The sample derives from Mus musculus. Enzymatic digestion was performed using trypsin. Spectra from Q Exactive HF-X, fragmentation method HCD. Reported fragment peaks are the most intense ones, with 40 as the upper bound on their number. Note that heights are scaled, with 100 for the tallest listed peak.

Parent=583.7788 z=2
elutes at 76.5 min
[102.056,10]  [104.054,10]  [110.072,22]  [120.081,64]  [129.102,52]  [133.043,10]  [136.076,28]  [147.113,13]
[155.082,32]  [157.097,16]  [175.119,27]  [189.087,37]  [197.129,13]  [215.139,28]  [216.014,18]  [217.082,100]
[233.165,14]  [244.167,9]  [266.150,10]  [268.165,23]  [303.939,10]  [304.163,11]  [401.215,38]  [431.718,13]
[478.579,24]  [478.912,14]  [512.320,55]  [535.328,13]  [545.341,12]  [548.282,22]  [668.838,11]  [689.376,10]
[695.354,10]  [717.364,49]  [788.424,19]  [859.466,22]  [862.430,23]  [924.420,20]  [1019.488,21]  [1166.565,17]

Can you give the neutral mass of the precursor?
From (m/z − 1.00728) × 2 we get 1165.543 Da.

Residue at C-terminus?
Arginine [R].

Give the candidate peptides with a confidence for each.
EIDNFFPER 99%

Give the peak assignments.
102.056 → a1
120.081 → Imm-F
175.119 → y1
215.139 → a2
304.163 → y2
401.215 → y3
548.282 → y4
695.354 → y5
924.420 → y7
1019.488 → y8-H2O

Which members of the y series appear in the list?
y1, y2, y3, y4, y5 and y7.

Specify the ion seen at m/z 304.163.
Ion y2 is the peak at m/z 304.163: the last 2 residues (ER), charge 1+.

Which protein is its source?
Protein phosphatase Slingshot homolog 3 (Ssh3, Q8K330), residues 361 to 369.